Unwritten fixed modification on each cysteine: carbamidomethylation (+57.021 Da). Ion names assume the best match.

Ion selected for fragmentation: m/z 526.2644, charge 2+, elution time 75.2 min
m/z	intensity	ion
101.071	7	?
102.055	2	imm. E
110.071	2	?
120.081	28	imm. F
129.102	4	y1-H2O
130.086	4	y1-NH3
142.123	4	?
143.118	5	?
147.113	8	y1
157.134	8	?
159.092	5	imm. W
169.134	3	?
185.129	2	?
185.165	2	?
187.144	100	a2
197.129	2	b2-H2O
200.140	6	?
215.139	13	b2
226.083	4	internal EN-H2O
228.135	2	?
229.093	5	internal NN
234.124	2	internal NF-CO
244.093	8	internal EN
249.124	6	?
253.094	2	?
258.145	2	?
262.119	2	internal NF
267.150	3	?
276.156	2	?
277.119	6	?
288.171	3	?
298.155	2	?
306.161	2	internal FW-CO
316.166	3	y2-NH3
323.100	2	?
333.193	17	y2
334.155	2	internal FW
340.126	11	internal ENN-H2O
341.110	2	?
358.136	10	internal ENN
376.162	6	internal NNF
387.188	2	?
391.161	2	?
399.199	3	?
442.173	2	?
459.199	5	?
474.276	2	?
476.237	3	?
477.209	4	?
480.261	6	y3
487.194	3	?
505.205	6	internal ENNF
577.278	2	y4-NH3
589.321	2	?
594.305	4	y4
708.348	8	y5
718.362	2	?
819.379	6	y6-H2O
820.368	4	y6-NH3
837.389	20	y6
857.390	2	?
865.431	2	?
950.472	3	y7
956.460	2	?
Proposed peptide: TLENNFWK
Confidence: 99%
Also possible: -
Modifications: none
Formula: C49H70N12O14
Mass error: +0.8 ppm
Intensity explained: 74%
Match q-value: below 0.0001
Taxon: Fusobacterium nucleatum
Order not fixed by the main ion series: none

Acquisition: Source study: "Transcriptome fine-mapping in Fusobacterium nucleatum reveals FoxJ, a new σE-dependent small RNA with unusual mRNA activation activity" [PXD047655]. Material from Fusobacterium nucleatum subsp. nucleatum ATCC 23726 was analysed. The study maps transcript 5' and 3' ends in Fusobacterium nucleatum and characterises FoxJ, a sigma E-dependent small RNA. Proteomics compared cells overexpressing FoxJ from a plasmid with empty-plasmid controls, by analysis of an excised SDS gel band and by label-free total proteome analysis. The sample: strain: ATCC 23726; material: cells; genome: NZ_CP028109.1. The protein sample was treated with trypsin for digestion. Which instrument and fragmentation? Orbitrap Fusion and HCD.